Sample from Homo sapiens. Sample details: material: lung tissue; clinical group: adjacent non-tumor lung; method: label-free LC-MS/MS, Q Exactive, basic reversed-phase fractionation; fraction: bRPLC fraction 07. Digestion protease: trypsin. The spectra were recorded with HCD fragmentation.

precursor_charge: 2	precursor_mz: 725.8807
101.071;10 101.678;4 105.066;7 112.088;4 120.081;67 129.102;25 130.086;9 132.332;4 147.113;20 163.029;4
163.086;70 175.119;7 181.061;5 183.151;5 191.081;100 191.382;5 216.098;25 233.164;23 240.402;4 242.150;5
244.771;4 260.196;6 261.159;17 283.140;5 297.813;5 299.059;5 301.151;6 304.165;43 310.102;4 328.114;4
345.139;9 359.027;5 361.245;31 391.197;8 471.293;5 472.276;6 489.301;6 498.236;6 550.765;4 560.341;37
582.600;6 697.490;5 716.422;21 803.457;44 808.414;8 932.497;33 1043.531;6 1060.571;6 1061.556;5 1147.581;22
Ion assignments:
y1	147.113
y2	260.196
y3	361.245
y4	489.301
y5	560.341
y7	716.422
y8	803.457
y9	932.497
y10	1060.571
y11	1147.581
b1	191.081
b2	304.165
b3	391.197
y1-H2O	129.102
y1-NH3	130.086
y4-H2O	471.293
y4-NH3	472.276
y10-NH3	1043.531
a1	163.086
internal SQ	216.098
internal AQT-H2O	283.140
internal AQT	301.151
internal SQE	345.139
Q immonium	101.071
F immonium	120.081
Top hit: [Carbamyl]-FLSQESGVAQTLK
Conf.: 99%
Mods: carbamylation on the N-terminus
Elemental formula: C63H103N17O22
Monoisotopic mass: 1449.7464 Da
Intensity explained: 80%
Cleavages seen: 11 of 12
Taxon: Homo sapiens
Precursor neutral mass: 1449.747 Da
Order taken from the database: G7-V8